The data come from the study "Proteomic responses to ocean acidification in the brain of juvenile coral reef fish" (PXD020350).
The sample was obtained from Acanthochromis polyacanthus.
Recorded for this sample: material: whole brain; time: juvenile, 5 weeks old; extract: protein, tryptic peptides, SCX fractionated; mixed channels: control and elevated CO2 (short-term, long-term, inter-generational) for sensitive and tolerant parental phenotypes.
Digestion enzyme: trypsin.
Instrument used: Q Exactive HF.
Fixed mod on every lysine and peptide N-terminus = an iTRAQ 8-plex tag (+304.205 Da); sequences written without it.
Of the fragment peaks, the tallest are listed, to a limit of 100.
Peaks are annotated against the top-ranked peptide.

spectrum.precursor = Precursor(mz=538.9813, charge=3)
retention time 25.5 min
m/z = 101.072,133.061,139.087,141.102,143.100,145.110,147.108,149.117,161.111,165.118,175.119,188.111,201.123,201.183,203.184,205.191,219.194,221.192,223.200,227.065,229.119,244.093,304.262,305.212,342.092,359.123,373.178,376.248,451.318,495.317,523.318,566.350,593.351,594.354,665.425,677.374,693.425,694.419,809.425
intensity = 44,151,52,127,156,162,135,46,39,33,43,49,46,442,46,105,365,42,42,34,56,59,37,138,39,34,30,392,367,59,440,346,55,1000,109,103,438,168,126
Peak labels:
451.318 y1 +K
566.350 y2 +D
809.425 y4 +DQ
376.248 b1 +A
523.318 b2 +F
594.354 b3 +A
693.425 b4 +V
677.374 y3-NH3
495.317 a2
665.425 a4
201.123 int. ID-CO
229.119 int. ID
244.093 int. DQ
101.072 imm. Q
305.212 cleaved tag
Peptide call: AFAVIDQDK [firm, 99%]
Mods: only the fixed ones; Formula: C59[13C]14H119N17[15N]2O21; Calculated mass: 1613.9238 Da; Mass error: -1.1 ppm; From protein: Parvalbumin (A0A3Q1EDK8); Location: 47-55; Precursor neutral mass: 1613.922 Da; Residues whose order the peaks leave open: D6-Q7